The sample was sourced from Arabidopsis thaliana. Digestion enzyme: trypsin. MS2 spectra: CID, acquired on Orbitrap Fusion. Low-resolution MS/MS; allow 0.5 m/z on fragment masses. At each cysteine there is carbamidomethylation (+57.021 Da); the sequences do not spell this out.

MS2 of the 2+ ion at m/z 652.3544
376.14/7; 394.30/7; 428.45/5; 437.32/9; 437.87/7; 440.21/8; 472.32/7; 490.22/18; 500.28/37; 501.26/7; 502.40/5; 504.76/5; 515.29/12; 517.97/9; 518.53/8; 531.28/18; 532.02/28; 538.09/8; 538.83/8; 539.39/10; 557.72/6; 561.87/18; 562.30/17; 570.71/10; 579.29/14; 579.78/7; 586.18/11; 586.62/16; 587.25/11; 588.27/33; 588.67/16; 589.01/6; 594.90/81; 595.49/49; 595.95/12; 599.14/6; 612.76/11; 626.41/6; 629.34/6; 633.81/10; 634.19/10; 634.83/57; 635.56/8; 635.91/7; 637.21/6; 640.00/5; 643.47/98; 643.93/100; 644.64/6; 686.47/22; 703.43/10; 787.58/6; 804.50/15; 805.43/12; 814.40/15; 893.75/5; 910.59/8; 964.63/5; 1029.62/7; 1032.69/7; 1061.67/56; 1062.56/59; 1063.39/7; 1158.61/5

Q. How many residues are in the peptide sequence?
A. The peptide has 11 residues.

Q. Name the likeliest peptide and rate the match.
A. {"DRIDSVKNTQK": "99%"}

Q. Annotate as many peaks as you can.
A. precursor-H2O 2+ (643.47) | y10 2+ (594.90) | b4 (500.28) | b6 (686.47) | y4 (490.22) | b7 (814.40) | y7 (804.50) | b10 2+ (579.29) | b9 2+ (515.29) | b5 (587.25) | b4 iso1 (501.26) | y3 (376.14) | b9 (1029.62) | y9 (1032.69)